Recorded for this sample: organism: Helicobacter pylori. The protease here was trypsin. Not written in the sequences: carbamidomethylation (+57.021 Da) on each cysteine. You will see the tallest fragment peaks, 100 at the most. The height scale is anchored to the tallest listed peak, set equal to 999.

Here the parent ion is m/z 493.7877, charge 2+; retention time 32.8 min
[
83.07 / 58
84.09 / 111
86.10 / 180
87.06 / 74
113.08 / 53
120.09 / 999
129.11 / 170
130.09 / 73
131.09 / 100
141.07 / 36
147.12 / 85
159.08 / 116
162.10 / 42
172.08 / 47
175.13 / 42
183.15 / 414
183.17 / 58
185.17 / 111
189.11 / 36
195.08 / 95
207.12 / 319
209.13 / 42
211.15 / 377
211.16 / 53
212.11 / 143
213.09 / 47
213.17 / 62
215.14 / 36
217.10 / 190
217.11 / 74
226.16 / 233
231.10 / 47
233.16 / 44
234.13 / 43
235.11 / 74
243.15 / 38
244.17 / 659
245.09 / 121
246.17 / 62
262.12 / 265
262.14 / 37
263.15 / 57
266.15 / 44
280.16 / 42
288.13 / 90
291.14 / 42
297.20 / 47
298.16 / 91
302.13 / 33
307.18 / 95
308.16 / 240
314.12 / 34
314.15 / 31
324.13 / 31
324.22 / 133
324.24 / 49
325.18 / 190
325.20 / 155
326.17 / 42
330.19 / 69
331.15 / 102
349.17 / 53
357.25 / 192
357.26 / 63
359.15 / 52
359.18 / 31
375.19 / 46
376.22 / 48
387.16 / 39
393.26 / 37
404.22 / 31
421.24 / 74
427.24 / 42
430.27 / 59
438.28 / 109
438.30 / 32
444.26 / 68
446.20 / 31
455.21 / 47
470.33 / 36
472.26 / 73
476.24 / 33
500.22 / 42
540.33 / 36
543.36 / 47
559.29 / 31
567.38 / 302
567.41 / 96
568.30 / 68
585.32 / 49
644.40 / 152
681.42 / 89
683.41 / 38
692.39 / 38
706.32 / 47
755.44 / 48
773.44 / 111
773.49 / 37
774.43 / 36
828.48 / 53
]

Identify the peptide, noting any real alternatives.
ASFNPLLPK - 99%

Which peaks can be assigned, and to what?
y2+ (244.17), y5+ (567.38), y3+ (357.25), b2+ (159.08), a2+ (131.09), b3-H2O+ (288.13), y6+ (681.42), y1+ (147.12), y1-NH3+ (130.09), y7+ (828.48), b5-NH3+ (500.22), b2-H2O+ (141.07), y4+ (470.33)
Looks chimeric with: VLETIAALR/2 at m/z 493.31, with y4+ (430.27), y5+ (543.36), y6+ (644.40), y7+ (773.44)